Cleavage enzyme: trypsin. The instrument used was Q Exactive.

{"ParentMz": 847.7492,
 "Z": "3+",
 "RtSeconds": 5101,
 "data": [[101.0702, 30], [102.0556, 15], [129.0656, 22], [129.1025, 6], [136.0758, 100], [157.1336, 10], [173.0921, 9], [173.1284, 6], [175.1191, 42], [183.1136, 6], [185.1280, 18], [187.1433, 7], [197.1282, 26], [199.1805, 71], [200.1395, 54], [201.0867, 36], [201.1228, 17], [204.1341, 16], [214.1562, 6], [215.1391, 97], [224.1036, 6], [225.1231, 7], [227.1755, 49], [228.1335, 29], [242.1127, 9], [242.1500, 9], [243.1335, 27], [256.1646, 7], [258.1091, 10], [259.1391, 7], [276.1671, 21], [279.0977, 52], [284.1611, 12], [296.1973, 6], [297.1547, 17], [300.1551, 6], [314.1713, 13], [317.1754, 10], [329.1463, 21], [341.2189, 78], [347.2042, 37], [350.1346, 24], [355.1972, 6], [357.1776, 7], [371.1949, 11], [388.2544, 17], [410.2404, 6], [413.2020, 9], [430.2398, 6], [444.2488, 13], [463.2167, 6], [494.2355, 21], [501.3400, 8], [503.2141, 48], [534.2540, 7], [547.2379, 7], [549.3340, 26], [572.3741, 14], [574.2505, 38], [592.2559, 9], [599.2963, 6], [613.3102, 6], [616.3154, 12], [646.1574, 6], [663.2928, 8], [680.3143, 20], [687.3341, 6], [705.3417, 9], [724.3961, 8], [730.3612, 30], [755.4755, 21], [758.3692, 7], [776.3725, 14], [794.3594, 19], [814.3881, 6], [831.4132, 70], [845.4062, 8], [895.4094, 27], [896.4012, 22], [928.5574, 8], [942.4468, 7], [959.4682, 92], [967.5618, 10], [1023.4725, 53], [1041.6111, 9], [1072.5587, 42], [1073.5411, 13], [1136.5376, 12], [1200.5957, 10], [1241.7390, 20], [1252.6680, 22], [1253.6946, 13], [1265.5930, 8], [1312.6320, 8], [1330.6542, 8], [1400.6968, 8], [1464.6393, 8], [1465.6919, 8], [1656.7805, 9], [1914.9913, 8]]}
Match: ELYDALASTIAEQLQTNWM(ox)ATR
How sure: near certain, 99%
Modified residues: oxidation on M19; Formula: C110H173N29O38S; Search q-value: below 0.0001; Neutral mass: 2540.226 Da
Identified fragments: 101.0702 is immonium Q | 102.0556 is a1+ | 136.0758 is immonium Y | 175.1191 is y1+ | 215.1391 is a2+ | 225.1231 is b2-H2O+ | 243.1335 is b2+ | 256.1646 is internal ALA | 259.1391 is y2-NH3+ | 276.1671 is y2+ | 300.1551 is internal DAL | 314.1713 is internal IAE | 329.1463 is internal AEQ | 347.2042 is y3+ | 350.1346 is internal YDA | 430.2398 is y4-CH4SO+ | 463.2167 is internal LYDA | 494.2355 is y4+ | 503.2141 is b4-H2O+ | 574.2505 is b5-H2O+ | 592.2559 is b5+ | 616.3154 is y5-CH4SO+ | 663.2928 is y5-NH3+ | 680.3143 is y5+ | 687.3341 is b6-H2O+ | 705.3417 is b6+ | 730.3612 is y6-CH4SO+ | 758.3692 is b7-H2O+ | 776.3725 is b7+ | 794.3594 is y6+ | 831.4132 is y14-NH3++ | 845.4062 is b8-H2O+ | 895.4094 is y7+ | 959.4682 is y8-CH4SO+ | 1023.4725 is y8+ | 1136.5376 is y9+ | 1400.6968 is y12-CH4SO+
Probable second peptide in the scan: LINISLINELALLAGK, 2+, precursor 848.03. Ions: 204.1341 is y2+ | 227.1755 is b2+ | 341.2189 is b3+ | 388.2544 is y4+ | 501.3400 is y5+ | 572.3741 is y6+ | 1241.7390 is y12+